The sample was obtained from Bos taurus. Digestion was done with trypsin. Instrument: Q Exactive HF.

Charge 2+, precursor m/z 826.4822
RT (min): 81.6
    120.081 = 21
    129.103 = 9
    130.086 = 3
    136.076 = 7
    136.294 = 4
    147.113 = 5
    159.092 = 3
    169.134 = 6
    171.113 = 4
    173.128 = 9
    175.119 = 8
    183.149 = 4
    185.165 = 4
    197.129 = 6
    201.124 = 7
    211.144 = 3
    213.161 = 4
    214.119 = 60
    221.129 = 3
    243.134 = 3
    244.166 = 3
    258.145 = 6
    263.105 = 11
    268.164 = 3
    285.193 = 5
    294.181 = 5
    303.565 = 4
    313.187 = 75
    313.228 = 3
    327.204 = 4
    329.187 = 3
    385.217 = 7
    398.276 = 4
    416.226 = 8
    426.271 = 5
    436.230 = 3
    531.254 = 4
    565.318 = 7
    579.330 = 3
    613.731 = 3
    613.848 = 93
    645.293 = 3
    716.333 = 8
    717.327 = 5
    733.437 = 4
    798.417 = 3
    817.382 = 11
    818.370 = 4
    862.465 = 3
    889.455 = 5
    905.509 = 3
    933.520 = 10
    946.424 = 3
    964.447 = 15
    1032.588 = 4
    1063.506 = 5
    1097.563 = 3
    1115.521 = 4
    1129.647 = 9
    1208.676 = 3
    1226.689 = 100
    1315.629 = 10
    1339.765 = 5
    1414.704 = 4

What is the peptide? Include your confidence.
- VNVIPPVAEAIINFR, probability 99%

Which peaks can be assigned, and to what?
| m/z | ion |
|---|---|
| 120.081 | immonium F |
| 169.134 | internal PV-CO |
| 171.113 | internal VA |
| 175.119 | y1 |
| 183.149 | internal IP-CO |
| 185.165 | internal VI-CO |
| 197.129 | internal PV |
| 211.144 | internal IP |
| 213.161 | internal VI |
| 214.119 | b2 |
| 268.164 | internal PVA |
| 285.193 | a3 |
| 294.181 | internal PPV |
| 313.187 | b3 |
| 327.204 | internal NVI |
| 398.276 | a4 |
| 426.271 | b4 |
| 436.230 | y3 |
| 565.318 | y10²⁺ |
| 613.848 | y11²⁺ |
| 733.437 | y6 |
| 933.520 | y8 |
| 1032.588 | y9 |
| 1129.647 | y10 |
| 1208.676 | y11-H2O |
| 1226.689 | y11 |
| 1339.765 | y12 |
Likely co-fragmented peptide: SLGISPFHEFAEVVFTANDSGPR, charge 3, m/z 826.41; its peaks: b2 201.124, b3 258.145, y4 416.226, y5 531.254, y6 645.293, y7 716.333, y8 817.382, y9 964.447, b12 1315.629, b13 1414.704